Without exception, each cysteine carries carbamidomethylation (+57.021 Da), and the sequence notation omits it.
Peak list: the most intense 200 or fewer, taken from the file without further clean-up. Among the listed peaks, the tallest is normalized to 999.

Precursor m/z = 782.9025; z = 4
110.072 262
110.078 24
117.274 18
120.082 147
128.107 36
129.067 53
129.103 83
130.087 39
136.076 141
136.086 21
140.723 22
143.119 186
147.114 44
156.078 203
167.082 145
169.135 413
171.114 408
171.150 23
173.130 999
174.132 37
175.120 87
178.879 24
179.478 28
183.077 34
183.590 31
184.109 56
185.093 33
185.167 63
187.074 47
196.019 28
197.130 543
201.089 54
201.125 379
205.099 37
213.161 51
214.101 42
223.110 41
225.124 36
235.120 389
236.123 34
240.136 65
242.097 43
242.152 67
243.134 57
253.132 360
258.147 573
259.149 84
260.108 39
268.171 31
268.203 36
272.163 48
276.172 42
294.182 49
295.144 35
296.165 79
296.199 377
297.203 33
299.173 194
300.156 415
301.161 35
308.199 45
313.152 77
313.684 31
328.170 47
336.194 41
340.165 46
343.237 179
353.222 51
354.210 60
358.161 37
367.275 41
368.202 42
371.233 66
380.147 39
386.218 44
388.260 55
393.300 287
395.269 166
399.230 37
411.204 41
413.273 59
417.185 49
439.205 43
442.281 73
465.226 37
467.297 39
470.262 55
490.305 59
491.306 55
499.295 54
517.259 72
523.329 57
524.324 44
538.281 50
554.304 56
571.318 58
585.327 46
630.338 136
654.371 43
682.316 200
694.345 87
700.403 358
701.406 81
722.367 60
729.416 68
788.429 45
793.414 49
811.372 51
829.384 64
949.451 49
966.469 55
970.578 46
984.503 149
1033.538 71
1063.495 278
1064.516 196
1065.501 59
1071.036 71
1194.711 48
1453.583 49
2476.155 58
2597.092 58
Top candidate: SLGLQMPVVVQSM[Oxidation]YIFKQPHFGGEVSPH
P(correct): 0.90
Other candidates: none in contention
Mods: oxidation on M13
Theoretical neutral mass: 3127.5623 Da
Share of listed intensity explained: 46%
Bonds covered: 12 of 27
From protein: Phytanoyl-CoA dioxygenase domain-containing protein 1 (PHYHD1, Q5SRE7)
Protein positions: 129-156
Residues whose order the peaks leave open: S1-L2, P7-Q18, P19-H20, G23-V25
Peak assignments: imm(H) = 110.072; imm(F) = 120.082; imm(Y) = 136.076; y1 = 156.078; a2 = 173.130; a2 iso1 = 174.132; b2 = 201.125; y2-H2O = 235.120; y2-H2O iso1 = 236.123; b3-H2O = 240.136; y2 = 253.132; b3 = 258.147; b3 iso1 = 259.149; PVV internal = 296.199; PVV internal iso1 = 297.203; GLQ internal = 299.173; y6²⁺ = 313.152; MPV internal = 328.170; y3 = 340.165; a4 = 343.237; b4-H2O = 353.222; b4 = 371.233; PVVV internal = 395.269; b5 = 499.295; PVVVQ internal = 523.329; b6 = 630.338; y7 = 682.316; y8-H2O = 811.372; y8 = 829.384; b18²⁺ = 1033.538; y10 = 1063.495

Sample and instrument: Biological source: Homo sapiens. The fragments were produced by HCD.